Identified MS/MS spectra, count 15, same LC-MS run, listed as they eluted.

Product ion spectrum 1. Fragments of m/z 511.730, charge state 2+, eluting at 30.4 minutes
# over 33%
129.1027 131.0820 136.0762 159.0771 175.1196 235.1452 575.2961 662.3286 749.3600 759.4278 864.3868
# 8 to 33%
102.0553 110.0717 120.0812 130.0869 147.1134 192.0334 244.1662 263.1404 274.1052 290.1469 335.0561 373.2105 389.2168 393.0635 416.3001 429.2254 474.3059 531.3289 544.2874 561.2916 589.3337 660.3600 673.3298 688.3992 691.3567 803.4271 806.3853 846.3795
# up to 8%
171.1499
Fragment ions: 131.0820 = a2; 159.0771 = b2; 175.1196 = y1; 274.1052 = b3; 290.1469 = y2; 389.2168 = y3; 575.2961 = y4; 662.3286 = y5; 749.3600 = y6; 846.3795 = y7-18; 864.3868 = y7
Proposed sequence: SADSSWVDR
How sure: secure, 99%
Other candidates: none in contention
From protein: Transmembrane protein 144 (Tmem144, Q8VEH0) | Location: 174-182
Probably co-isolated: YVVVSTPEK, charge 2, m/z 511.28; its peaks: 147.1134 = y1; 263.1404 = b2; 373.2105 = y3; 561.2916 = y5; 660.3600 = y6; 759.4278 = y7

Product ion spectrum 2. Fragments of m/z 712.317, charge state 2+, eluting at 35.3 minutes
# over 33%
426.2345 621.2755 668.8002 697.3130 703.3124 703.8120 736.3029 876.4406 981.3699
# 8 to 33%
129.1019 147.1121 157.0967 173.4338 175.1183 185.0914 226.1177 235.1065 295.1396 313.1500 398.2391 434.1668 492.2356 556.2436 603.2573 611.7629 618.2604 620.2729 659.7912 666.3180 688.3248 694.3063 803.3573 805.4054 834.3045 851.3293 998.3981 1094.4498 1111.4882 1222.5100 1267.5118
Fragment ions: 157.0967 = a2; 175.1183 = y1; 185.0914 = b2; 226.1177 = int PQ; 295.1396 = b3-18; 313.1500 = b3; 398.2391 = a4; 426.2345 = b4; 492.2356 = y3; 556.2436 = y8^2; 603.2573 = y4-18; 611.7629 = y9-17^2; 620.2729 = y9^2; 621.2755 = y4; 659.7912 = y10-18^2; 668.8002 = y10^2; 688.3248 = b6; 703.3124 = precursor-18^2; 703.8120 = precursor-18^2+i; 736.3029 = y5; 803.3573 = b7; 834.3045 = y6-17; 851.3293 = y6; 981.3699 = y7-17; 998.3981 = y7; 1094.4498 = y8-17; 1111.4882 = y8; 1222.5100 = y9-17
Proposed sequence: SPQIFDDERC[+58.0055]R
How sure: probable, 90%
Other candidates: none in contention
From protein: Unconventional myosin-Id (Myo1d, Q5SYD0) | Location: 597-607

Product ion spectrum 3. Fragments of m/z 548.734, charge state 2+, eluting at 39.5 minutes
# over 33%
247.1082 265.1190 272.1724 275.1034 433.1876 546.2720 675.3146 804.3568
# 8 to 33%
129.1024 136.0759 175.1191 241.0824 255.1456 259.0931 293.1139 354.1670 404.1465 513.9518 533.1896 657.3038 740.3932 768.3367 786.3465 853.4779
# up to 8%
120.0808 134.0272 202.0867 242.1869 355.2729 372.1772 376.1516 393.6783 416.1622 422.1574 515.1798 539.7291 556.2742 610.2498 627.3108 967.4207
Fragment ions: 136.0759 = imm(Y); 175.1191 = y1; 241.0824 = int EE-18; 255.1456 = y2-17; 259.0931 = int EE; 265.1190 = a2; 272.1724 = y2; 275.1034 = b2-18; 293.1139 = b2; 354.1670 = int EEL-18; 372.1772 = int EEL; 393.6783 = y6-18^2; 404.1465 = b3-18; 416.1622 = y3-17; 422.1574 = b3; 433.1876 = y3; 533.1896 = b4-18; 539.7291 = precursor-18^2; 546.2720 = y4; 657.3038 = y5-18; 675.3146 = y5; 786.3465 = y6-18; 804.3568 = y6; 967.4207 = y7
Proposed sequence: EYEELC[+58.0055]PR
How sure: probable, 90%
Other candidates: none in contention
From protein: Fibrillin-1 (Fbn1, Q61554) | Location: 1005-1012

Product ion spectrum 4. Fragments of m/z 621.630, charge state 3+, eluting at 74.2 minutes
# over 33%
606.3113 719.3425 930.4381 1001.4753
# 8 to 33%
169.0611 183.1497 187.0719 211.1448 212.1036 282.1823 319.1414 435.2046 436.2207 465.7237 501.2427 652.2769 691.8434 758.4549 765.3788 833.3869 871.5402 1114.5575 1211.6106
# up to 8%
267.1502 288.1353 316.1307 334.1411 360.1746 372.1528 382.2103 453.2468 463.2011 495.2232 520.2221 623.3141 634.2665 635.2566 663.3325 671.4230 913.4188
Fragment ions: 169.0611 = b2-18; 183.1497 = int PL-28; 187.0719 = b2; 211.1448 = int PL; 212.1036 = int NP; 282.1823 = int PLA; 316.1307 = b3-18; 319.1414 = int FGN; 334.1411 = b3; 360.1746 = y6^2; 382.2103 = int GNPL; 436.2207 = y3; 463.2011 = b4-18; 465.7237 = y8^2; 495.2232 = int PNPAD; 501.2427 = y9^2; 520.2221 = b5-18; 606.3113 = y11^2; 623.3141 = int PNPADK; 634.2665 = b6-18; 652.2769 = b6; 663.3325 = y12^2; 691.8434 = y13^2; 719.3425 = y6; 765.3788 = y14^2; 833.3869 = y7; 913.4188 = y8-17; 930.4381 = y8; 1001.4753 = y9; 1114.5575 = y10; 1211.6106 = y11
Proposed sequence: EGFFGNPLAPNPADKC[+58.0055]K
How sure: probable, 90%
Other candidates: none in contention
From protein: Laminin subunit gamma-1 (Lamc1, P02468) | Location: 864-880
Probably co-isolated: DAGQISGLNVLR, charge 2, m/z 621.84; its peaks: 372.1528 = b4; 671.4230 = y6; 758.4549 = y7; 871.5402 = y8

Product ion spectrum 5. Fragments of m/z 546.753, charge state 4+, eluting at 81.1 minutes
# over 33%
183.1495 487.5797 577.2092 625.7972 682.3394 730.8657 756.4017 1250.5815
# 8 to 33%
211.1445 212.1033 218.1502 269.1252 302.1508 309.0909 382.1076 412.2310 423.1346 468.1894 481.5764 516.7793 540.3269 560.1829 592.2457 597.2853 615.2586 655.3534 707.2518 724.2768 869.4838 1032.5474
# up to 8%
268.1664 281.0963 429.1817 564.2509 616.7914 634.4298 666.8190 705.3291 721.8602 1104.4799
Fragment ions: 183.1495 = int PI-28; 211.1445 = int PI; 212.1033 = int NP; 218.1502 = y2; 268.1664 = int PIG; 269.1252 = int NPG; 281.0963 = a2; 302.1508 = int PGF; 309.0909 = b2; 382.1076 = int GC[+58.0055]Y; 412.2310 = y4; 423.1346 = b3; 429.1817 = int PIGC[+58.0055]; 487.5797 = y13^3; 516.7793 = y9^2; 540.3269 = y5; 560.1829 = b5-17; 577.2092 = b5; 592.2457 = int PIGC[+58.0055]Y; 597.2853 = y10^2; 616.7914 = y11-18^2; 625.7972 = y11^2; 655.3534 = y6; 682.3394 = y12^2; 705.3291 = int PIGC[+58.0055]YI; 707.2518 = b6-17; 721.8602 = y13-18^2; 724.2768 = b6; 730.8657 = y13^2; 756.4017 = y7; 869.4838 = y8; 1032.5474 = y9; 1250.5815 = y11
Proposed sequence: FC[+58.0055]NPGFPIGC[+58.0055]YITDKGHAK
How sure: probable, 90%
Other candidates: none in contention
From protein: Transmembrane 9 superfamily member 2 (Tm9sf2, P58021) | Location: 172-190

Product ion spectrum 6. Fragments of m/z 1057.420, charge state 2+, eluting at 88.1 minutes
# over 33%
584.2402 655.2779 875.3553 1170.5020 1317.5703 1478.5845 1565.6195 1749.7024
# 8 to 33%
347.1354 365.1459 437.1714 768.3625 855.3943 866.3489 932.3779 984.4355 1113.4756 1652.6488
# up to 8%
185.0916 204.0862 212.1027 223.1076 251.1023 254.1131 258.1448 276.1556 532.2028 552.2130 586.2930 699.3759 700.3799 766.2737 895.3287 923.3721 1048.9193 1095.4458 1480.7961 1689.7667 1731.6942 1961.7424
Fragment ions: 185.0916 = int PS; 212.1027 = int NP; 223.1076 = a2; 251.1023 = b2; 258.1448 = y2-18; 276.1556 = y2; 347.1354 = b3-18; 365.1459 = b3; 437.1714 = y3; 532.2028 = b5-17; 584.2402 = y4; 655.2779 = y5; 768.3625 = y6; 855.3943 = y7; 866.3489 = y15-18^2; 875.3553 = y15^2; 923.3721 = y16-18^2; 932.3779 = y16^2; 984.4355 = y8; 1048.9193 = precursor-17^2; 1113.4756 = y9; 1170.5020 = y10; 1317.5703 = y11; 1478.5845 = y12; 1565.6195 = y13; 1652.6488 = y14; 1731.6942 = y15-18; 1749.7024 = y15
Proposed sequence: YSNPSSC[+58.0055]FGEESLAFC[+58.0055]EK
How sure: probable, 90%
Other candidates: none in contention
From protein: Alpha-2-macroglobulin-P (A2m, Q6GQT1) | Location: 278-295

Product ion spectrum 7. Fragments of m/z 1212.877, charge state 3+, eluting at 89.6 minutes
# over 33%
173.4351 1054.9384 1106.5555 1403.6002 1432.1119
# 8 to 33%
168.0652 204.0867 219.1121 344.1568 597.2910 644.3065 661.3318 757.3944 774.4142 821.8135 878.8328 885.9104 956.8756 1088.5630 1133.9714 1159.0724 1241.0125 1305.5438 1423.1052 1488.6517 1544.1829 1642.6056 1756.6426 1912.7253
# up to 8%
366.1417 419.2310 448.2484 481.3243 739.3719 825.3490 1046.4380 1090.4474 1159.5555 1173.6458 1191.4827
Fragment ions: 219.1121 = b2; 344.1568 = int TNQ; 419.2310 = b4; 448.2484 = y4; 644.3065 = b6-17; 661.3318 = b6; 757.3944 = b7-17; 774.4142 = b7; 821.8135 = y14^2; 825.3490 = y7; 878.8328 = y15^2; 956.8756 = y17^2; 1046.4380 = y19-17^2; 1054.9384 = y19^2; 1090.4474 = y20^2; 1133.9714 = y21^2; 1191.4827 = y22^2; 1241.0125 = y23^2; 1305.5438 = y24^2; 1403.6002 = y26^2; 1423.1052 = y27-18^2; 1432.1119 = y27^2; 1488.6517 = y28^2; 1544.1829 = y29-17^2; 1642.6056 = y14; 1756.6426 = y15; 1912.7253 = y17
Proposed sequence: FAVTNQIGPVEVDSAPVGVNPC[+58.0055]YDGSHTC[+58.0055]DTTAR
How sure: probable, 90%
Other candidates: none in contention

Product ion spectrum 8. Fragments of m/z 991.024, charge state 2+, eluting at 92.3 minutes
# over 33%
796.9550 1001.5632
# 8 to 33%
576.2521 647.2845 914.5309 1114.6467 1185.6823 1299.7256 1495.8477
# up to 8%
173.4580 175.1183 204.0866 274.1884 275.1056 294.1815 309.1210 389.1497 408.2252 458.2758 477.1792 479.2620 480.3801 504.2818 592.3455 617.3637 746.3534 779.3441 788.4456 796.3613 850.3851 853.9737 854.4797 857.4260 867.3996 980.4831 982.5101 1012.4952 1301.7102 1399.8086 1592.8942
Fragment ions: 175.1183 = y1; 274.1884 = y2; 275.1056 = b2; 294.1815 = int PPV; 389.1497 = b3; 408.2252 = int NPPV; 479.2620 = int PPVNA; 504.2818 = y4; 592.3455 = int PPVNAI; 617.3637 = y5; 779.3441 = b7-17; 788.4456 = y15-17^2; 796.3613 = b7; 796.9550 = y15^2; 850.3851 = b8-17; 853.9737 = y16^2; 854.4797 = y16^2+i; 867.3996 = b8; 914.5309 = y8; 980.4831 = b9; 982.5101 = precursor-17^2; 1001.5632 = y9; 1114.6467 = y10; 1185.6823 = y11; 1299.7256 = y12; 1495.8477 = y14; 1592.8942 = y15
Proposed sequence: LC[+58.0055]NPPVNAISPTVITEVR
How sure: probable, 90%
Other candidates: none in contention
From protein: Peroxisomal bifunctional enzyme (Ehhadh, Q9DBM2) | Location: 16-33

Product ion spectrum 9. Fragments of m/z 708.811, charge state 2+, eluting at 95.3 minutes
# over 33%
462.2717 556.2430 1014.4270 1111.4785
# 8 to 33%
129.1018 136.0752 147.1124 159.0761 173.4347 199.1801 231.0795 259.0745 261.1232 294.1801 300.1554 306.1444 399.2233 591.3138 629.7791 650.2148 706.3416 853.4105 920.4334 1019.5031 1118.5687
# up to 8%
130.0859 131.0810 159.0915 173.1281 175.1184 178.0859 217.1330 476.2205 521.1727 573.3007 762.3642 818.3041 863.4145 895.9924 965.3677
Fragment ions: 129.1018 = y1-18; 130.0859 = y1-17; 131.0810 = a2; 147.1124 = y1; 159.0761 = b2; 231.0795 = int PC[+58.0055]-28; 259.0745 = int PC[+58.0055]; 294.1801 = y2; 306.1444 = b3; 462.2717 = y4; 521.1727 = int PC[+58.0055]FD; 556.2430 = y9^2; 573.3007 = y5-18; 591.3138 = y5; 629.7791 = y10^2; 650.2148 = int PC[+58.0055]FDE; 706.3416 = y6; 853.4105 = y7; 1014.4270 = y8; 1111.4785 = y9
Proposed sequence: SAFPC[+58.0055]FDEPAFK
How sure: probable, 90%
Other candidates: none in contention
From protein: Leucyl-cystinyl aminopeptidase (Lnpep, Q8C129) | Location: 301-312

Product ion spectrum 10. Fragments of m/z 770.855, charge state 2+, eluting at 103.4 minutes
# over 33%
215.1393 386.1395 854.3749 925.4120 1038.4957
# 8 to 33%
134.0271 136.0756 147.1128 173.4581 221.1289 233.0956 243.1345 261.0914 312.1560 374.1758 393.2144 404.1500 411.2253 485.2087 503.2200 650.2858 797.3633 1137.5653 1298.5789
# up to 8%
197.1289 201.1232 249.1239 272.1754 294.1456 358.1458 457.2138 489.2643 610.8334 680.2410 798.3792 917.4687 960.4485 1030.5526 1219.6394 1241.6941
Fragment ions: 147.1128 = y1; 215.1393 = a2; 233.0956 = int C[+58.0055]V-28; 243.1345 = b2; 261.0914 = int C[+58.0055]V; 374.1758 = int IC[+58.0055]V; 386.1395 = b3-18; 404.1500 = b3; 485.2087 = b4-18; 489.2643 = y4; 503.2200 = b4; 650.2858 = y5; 854.3749 = y7; 925.4120 = y8; 1038.4957 = y9; 1137.5653 = y10; 1298.5789 = y11
Proposed sequence: EIC[+58.0055]VLAGFC[+58.0055]NEVK
How sure: probable, 90%
Other candidates: none in contention
From protein: Prosaposin (Psap, Q61207) | Location: 265-277

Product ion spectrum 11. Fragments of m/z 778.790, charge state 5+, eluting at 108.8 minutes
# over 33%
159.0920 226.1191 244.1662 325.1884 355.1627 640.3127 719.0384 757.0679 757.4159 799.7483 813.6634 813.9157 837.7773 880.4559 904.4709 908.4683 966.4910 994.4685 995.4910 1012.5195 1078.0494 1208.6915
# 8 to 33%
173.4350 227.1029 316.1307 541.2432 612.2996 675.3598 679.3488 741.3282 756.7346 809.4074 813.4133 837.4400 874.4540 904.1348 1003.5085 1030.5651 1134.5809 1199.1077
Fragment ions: 159.0920 = imm(W); 226.1191 = int PQ; 227.1029 = int EP; 244.1662 = y2; 316.1307 = b2; 325.1884 = int PQV; 355.1627 = int EPQ; 541.2432 = b4; 640.3127 = b5; 675.3598 = y19^3; 679.3488 = int PQVPEQ; 719.0384 = y20^3; 741.3282 = int PEQWAE; 756.7346 = y21^3; 757.0679 = y21^3+i; 799.7483 = y22^3; 837.4400 = y23^3; 837.7773 = y23^3+i; 880.4559 = y24^3; 904.1348 = y25^3; 904.4709 = y25^3+i; 908.4683 = y8; 994.4685 = b8; 995.4910 = y9; 1012.5195 = y19^2; 1078.0494 = y20^2; 1134.5809 = y21^2; 1199.1077 = y22^2
Proposed sequence: WEPQVPEQWAELELMVQRPGPVSAHSPC[+58.0055]GHVLPK
How sure: probable, 90%
Other candidates: none in contention
From protein: Laminin subunit beta-2 (Lamb2, Q61292) | Location: 630-663

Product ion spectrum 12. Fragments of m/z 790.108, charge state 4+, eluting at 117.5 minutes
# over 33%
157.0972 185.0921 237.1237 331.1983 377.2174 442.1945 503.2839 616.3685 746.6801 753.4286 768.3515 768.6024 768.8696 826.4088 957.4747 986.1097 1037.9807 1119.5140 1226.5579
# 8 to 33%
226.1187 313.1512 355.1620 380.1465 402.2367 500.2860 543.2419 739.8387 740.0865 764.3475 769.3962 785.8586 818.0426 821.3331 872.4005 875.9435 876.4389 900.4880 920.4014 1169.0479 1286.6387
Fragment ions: 157.0972 = a2; 185.0921 = b2; 226.1187 = int PQ; 313.1512 = b3; 331.1983 = y3; 355.1620 = int PQE; 377.2174 = y7^2; 380.1465 = int TYD; 402.2367 = y4; 442.1945 = b4; 500.2860 = y9^2; 503.2839 = y5; 543.2419 = b5; 616.3685 = y6; 746.6801 = y19^3; 753.4286 = y7; 768.3515 = y26^4; 768.6024 = y26^4+i; 785.8586 = precursor-17^4; 818.0426 = y21^3; 821.3331 = b7; 826.4088 = y15^2; 872.4005 = y22^3; 875.9435 = y16^2; 876.4389 = y16^2+i; 900.4880 = y8; 920.4014 = b8; 957.4747 = y17^2; 1037.9807 = y18^2; 1119.5140 = y19^2; 1169.0479 = y20^2; 1226.5579 = y21^2; 1286.6387 = y12
Proposed sequence: SPQETYDVYC[+58.0055]YVDHLDGDVFHITAPSK
How sure: probable, 90%
Other candidates: none in contention
From protein: Versican core protein (Vcan, Q62059) | Location: 234-260

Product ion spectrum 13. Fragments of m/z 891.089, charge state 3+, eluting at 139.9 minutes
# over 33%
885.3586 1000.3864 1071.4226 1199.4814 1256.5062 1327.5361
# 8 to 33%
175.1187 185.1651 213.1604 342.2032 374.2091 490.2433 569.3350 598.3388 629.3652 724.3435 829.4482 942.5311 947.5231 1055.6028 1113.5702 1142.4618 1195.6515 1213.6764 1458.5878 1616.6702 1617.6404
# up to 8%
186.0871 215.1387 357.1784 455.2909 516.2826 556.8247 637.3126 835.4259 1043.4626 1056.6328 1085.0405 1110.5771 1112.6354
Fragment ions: 175.1187 = y1; 185.1651 = a2; 186.0871 = int AGG; 213.1604 = b2; 342.2032 = b3; 357.1784 = int EIN; 374.2091 = int PYL; 455.2909 = b4; 490.2433 = y3; 569.3350 = b5; 637.3126 = y4; 724.3435 = y5; 829.4482 = b7; 885.3586 = y6; 942.5311 = b8; 1000.3864 = y7; 1043.4626 = y19-17^2; 1071.4226 = y8; 1112.6354 = b10; 1142.4618 = y9; 1199.4814 = y10; 1213.6764 = b11; 1256.5062 = y11; 1327.5361 = y12; 1458.5878 = y13; 1616.6702 = y15
Proposed sequence: VIEINPYLLGTMAGGAADC[+58.0055]SFWER
How sure: probable, 90%
Other candidates: none in contention
From protein: Proteasome subunit beta type-5 (Psmb5, O55234) | Location: 93-116

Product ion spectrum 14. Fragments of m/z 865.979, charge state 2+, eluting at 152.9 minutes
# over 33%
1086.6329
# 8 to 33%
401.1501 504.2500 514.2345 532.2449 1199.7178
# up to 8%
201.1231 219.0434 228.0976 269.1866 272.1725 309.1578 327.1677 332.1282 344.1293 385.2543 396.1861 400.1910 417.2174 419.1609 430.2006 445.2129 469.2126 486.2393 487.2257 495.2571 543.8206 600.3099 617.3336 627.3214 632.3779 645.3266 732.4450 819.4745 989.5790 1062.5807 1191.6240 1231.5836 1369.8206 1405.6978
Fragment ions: 201.1231 = b2; 219.0434 = int C[+58.0055]G; 272.1725 = y2; 332.1282 = int LC[+58.0055]G; 344.1293 = b3-18; 385.2543 = y3; 401.1501 = b4-18; 419.1609 = b4; 445.2129 = int LC[+58.0055]GL; 504.2500 = a5; 514.2345 = b5-18; 532.2449 = b5; 543.8206 = y10^2; 617.3336 = a6; 627.3214 = b6-18; 645.3266 = b6; 732.4450 = y6; 819.4745 = y7; 989.5790 = y9; 1086.6329 = y10; 1199.7178 = y11; 1369.8206 = y13
Proposed sequence: SLC[+58.0055]GLIPGLSSIFLPR
How sure: probable, 90%
Other candidates: none in contention
From protein: Zinc transporter 6 (Slc30a6, Q8BJM5) | Location: 182-197

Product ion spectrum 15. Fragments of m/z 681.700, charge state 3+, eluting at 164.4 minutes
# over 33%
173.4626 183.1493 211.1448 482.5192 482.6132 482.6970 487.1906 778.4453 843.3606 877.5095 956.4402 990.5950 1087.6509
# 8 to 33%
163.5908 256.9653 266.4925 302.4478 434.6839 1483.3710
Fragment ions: 183.1493 = int PL-28; 211.1448 = int PL; 487.1906 = int DPLC[+58.0055]; 778.4453 = y7; 843.3606 = b7; 877.5095 = y8; 956.4402 = b8; 990.5950 = y9; 1087.6509 = y10
Proposed sequence: QLDPLC[+58.0055]DIPLVGFINSLK
How sure: probable, 90%
Other candidates: none in contention
From protein: U3 small nucleolar RNA-interacting protein 2 (Rrp9, Q91WM3) | Location: 411-428

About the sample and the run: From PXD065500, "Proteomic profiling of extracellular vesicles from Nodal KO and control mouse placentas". The biological source of the sample is Mus musculus. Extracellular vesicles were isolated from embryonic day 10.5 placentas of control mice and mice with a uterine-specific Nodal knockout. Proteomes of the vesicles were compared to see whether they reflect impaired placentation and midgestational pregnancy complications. Experimental condition: material: placental extracellular vesicles; time: embryonic day 10.5; extract: size exclusion chromatography EVs, gel band. Proteolysis: trypsin. The spectra were recorded on Orbitrap Fusion.